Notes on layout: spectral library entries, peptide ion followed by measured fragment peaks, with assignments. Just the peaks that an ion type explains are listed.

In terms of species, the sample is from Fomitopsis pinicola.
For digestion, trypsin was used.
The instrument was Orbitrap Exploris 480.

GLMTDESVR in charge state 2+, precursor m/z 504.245
1) 143.1180	100 a2+
2) 158.0928	5 y1-NH3+
3) 171.1128	31 b2+
4) 175.1203	22 y1+
5) 274.1873	6 y2+
6) 361.2184	11 y3+
7) 410.1875	7 y7-H2O++
8) 490.2627	32 y4+
9) 495.2353	4 precursor-H2O++
10) 605.2910	43 y5+
11) 706.3362	81 y6+
12) 819.3668	11 y7-H2O+
13) 837.3776	62 y7+
Chance of being right: 0.99

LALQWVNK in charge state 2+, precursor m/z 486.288
1) 129.1027	43 y1-H2O+
2) 147.1131	25 y1+
3) 157.1339	100 a2+
4) 159.0934	21 imm W
5) 185.1286	75 b2+
6) 242.1505	22 int(LQ)
7) 261.1548	39 y2+
8) 360.2285	26 y3+
9) 428.2288	19 int(LQW)
10) 546.3046	37 y4+
11) 674.3706	22 y5+
12) 787.4478	47 y6+
13) 858.4793	41 y7+
Chance of being right: 0.99

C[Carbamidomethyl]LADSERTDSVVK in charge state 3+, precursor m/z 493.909
1) 129.1021	39 y1-H2O+
2) 130.0861	32 y1-NH3+
3) 133.0436	34 a1+
4) 147.1127	72 y1+
5) 246.1272	100 a2+
6) 246.1810	19 y2+
7) 274.1220	11 b2+
8) 467.2144	9 b8++
9) 488.2338	8 precursor-NH3+++
10) 510.7762	14 y9++
11) 568.2819	9 y10++
12) 603.8030	49 y11++
13) 660.3414	12 y12++
Chance of being right: 0.99